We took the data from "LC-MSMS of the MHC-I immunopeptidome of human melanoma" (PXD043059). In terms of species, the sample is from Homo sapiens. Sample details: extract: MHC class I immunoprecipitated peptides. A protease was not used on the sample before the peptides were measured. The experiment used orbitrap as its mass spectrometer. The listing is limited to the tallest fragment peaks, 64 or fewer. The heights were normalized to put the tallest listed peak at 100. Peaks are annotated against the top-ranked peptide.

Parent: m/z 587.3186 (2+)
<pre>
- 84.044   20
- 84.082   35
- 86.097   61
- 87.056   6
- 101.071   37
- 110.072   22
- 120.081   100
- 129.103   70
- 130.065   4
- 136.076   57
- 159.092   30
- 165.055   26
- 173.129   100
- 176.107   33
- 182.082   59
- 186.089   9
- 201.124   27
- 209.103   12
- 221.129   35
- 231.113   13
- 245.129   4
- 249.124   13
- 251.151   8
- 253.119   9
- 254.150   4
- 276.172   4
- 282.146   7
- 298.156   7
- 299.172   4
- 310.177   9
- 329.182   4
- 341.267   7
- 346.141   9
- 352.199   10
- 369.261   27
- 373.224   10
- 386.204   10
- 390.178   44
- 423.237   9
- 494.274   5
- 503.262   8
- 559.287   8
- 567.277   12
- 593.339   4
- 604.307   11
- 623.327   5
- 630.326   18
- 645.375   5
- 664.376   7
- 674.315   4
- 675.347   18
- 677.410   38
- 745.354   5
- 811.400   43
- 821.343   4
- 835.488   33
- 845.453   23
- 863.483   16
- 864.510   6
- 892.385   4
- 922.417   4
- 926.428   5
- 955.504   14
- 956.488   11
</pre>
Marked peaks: 84.044 [immonium Q-NH3] | 86.097 [immonium L/I] | 101.071 [immonium Q] | 110.072 [immonium H] | 136.076 [immonium Y] | 173.129 [a2] | 182.082 [y1] | 201.124 [b2] | 253.119 [y2] | 299.172 [internal-IQG] | 329.182 [b3] | 352.199 [internal-TIH] | 386.204 [b4] | 390.178 [y3] | 423.237 [internal-ATIH] | 503.262 [y4] | 604.307 [y5] | 675.347 [y6] | 845.453 [y8] | 955.504 [y9-H2O] | 956.488 [y9-NH3]
Match: SIQGLATIHAY
ID confidence: 0.99
PTMs: none | Elemental formula: C53H84N14O16 | Theoretical neutral mass: 1172.6190 Da | Matched intensity: 44% | Backbone bonds with an ion: 9 of 10 | From protein: ATP-binding cassette sub-family C member 5 (ABCC5, O15440) | Location: 1057-1067 | Organism: Homo sapiens | Measured neutral mass: 1172.623 Da